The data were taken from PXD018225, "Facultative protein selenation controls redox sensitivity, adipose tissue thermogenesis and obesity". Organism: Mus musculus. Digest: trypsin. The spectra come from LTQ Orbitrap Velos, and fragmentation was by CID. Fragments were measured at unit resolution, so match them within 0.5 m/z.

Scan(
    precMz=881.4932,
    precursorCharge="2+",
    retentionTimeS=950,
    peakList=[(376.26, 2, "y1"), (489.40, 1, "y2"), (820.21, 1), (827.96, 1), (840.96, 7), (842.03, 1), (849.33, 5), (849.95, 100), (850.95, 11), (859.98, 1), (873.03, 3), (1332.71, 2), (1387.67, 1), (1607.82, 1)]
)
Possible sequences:
1. [TMT6plex]-HTM[Oxidation]QTTAWALK[TMT6plex] - 60%